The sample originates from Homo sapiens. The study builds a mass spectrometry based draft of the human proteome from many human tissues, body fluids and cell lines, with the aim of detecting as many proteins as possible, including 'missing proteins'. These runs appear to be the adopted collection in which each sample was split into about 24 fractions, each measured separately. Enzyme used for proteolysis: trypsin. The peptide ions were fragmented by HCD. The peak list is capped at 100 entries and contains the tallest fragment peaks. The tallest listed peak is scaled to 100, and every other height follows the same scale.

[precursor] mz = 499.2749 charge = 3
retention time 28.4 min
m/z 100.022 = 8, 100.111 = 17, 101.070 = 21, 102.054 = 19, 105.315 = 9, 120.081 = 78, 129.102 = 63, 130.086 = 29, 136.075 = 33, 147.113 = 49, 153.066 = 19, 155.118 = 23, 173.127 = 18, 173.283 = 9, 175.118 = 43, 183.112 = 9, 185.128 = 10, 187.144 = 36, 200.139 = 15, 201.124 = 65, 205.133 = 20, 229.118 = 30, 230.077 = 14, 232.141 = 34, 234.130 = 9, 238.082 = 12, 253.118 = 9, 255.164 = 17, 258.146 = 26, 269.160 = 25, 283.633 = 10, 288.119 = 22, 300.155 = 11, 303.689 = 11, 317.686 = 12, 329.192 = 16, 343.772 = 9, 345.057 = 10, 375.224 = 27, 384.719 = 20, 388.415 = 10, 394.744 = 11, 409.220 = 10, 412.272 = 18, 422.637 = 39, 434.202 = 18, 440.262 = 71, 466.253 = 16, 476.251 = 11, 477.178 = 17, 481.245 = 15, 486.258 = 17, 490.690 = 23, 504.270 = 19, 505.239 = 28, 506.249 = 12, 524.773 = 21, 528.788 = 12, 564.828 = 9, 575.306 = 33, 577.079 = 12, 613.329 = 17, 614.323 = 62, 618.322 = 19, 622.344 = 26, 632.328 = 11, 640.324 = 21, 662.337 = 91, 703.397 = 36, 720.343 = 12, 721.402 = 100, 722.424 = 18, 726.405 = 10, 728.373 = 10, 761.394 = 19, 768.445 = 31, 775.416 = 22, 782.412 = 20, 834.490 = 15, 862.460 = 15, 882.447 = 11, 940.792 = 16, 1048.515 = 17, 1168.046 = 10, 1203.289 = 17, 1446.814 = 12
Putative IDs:
1) (+42.01)-LRQPPSISAEVEK | confident
PTMs: acetylation on the N-terminus
Formula: C65H110N18O22
Theoretical neutral mass: 1494.8042 Da
Protein match: Dystonin (DST, Q03001)
Position in protein: 6068-6080
Species: Homo sapiens
Observed mass: 1494.803 Da
Order not fixed by the main ion series: L1-Q3, V11-E12
Annotated peaks: 101.07 = Q immonium | 102.05 = E immonium | 129.10 = y1-H2O | 130.09 = y1-NH3 | 147.11 = y1 | 258.15 = y2-H2O | 269.16 = b4 2+ | 288.12 = SAE internal | 300.16 = AEV internal | 317.69 = b5 2+ | 375.22 = y3 | 412.27 = a3 | 440.26 = b3 | 486.26 = y4-H2O | 504.27 = y4 | 528.79 = y10 2+ | 575.31 = y5 | 662.34 = y6 | 703.40 = b6-H2O | 721.40 = b6 | 775.42 = y7 | 834.49 = b7 | 862.46 = y8